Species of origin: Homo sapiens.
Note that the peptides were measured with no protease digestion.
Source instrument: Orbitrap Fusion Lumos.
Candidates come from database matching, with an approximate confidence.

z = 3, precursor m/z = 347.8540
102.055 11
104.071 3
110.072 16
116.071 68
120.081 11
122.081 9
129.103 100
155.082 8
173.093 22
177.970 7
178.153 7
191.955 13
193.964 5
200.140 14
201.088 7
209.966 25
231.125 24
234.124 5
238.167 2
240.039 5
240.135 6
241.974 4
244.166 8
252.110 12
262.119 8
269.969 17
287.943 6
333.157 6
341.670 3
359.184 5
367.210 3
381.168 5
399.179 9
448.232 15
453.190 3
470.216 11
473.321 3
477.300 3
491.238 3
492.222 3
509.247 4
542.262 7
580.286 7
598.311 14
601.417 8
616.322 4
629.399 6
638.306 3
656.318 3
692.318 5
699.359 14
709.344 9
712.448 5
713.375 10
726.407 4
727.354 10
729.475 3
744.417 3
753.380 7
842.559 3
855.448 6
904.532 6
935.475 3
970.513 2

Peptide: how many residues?
Its length is 9 residues.

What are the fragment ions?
{"116.07": "y1 +P", "244.17": "y2 +K", "713.38": "y6", "970.51": "y8 +EK", "201.09": "b2 +AE", "580.29": "b5 +KHN", "727.35": "b6 +F", "448.23": "b4-H2O", "709.34": "b6-H2O", "173.09": "a2", "699.36": "a6", "333.16": "int(NFA)", "399.18": "int(HNF)", "470.22": "int(HNFA)", "509.25": "int(EKHN)", "102.06": "immonium E", "110.07": "immonium H", "120.08": "immonium F"}

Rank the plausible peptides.
AEKHNFAKP
Certainty: firm, 99%
Likely co-fragmented peptide: AELQKVRKA (3+), giving y4 473.32, y5 601.42, y6 729.48, y7 842.56